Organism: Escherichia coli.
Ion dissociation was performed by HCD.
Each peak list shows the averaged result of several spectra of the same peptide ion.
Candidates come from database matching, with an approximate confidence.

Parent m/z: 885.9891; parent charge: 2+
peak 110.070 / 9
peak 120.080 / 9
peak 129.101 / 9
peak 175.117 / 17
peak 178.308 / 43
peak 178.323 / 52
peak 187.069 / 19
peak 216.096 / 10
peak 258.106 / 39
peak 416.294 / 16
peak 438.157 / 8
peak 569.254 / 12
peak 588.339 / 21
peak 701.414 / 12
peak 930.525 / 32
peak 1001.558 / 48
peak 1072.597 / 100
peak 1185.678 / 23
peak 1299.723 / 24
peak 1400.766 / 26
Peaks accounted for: 175.117 is y1 +R | 416.294 is y3 +IK | 588.339 is y5 +GD | 701.414 is y6 +I | 930.525 is y8 +TQ | 1001.558 is y9 +A | 1072.597 is y10 +A | 1185.678 is y11 +I | 1299.723 is y12 +N | 1400.766 is y13 +T | 187.069 is b2 +GE | 258.106 is b3 +A | 569.254 is b6-NH3 | 216.096 is int. TN
Proposed sequence: GEALTNIAATQIGDIKR (99%)
Calculated monoisotopic mass: 1769.9636 Da | Matched intensity: 75% | Cleavages seen: 12 of 16 | Organism: Escherichia coli | Order taken from the database: G1-E2, T10-Q11, G13-D14, I15-K16